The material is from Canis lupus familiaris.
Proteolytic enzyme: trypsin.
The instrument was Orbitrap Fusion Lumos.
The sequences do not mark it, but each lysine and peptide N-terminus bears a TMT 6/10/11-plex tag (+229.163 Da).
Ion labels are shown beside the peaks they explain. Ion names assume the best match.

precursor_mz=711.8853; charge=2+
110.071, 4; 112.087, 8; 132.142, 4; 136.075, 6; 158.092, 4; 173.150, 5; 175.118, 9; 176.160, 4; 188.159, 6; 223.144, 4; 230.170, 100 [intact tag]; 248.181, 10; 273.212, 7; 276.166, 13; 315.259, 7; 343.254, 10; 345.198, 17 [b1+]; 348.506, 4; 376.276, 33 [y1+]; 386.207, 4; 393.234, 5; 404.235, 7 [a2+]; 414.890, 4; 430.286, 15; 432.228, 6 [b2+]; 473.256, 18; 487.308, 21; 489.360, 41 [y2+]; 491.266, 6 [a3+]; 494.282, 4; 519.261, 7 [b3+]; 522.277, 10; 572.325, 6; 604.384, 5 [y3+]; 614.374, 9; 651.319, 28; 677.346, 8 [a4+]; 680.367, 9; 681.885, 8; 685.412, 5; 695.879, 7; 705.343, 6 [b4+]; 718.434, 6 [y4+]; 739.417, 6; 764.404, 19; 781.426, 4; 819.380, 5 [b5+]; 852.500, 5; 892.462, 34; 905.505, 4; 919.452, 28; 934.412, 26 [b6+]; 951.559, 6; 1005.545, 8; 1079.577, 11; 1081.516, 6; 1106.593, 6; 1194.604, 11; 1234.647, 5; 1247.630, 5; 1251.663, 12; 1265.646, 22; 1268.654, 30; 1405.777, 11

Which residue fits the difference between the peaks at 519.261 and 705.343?
The residue matching the gap of 186.082 is tryptophan (W), residue mass 186.079.

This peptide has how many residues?
8 residues long.

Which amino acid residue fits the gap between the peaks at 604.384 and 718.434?
Gap: 114.050 | Match: asparagine (N) | Residue mass: 114.043

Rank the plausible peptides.
DSSWNDIK, probability 99%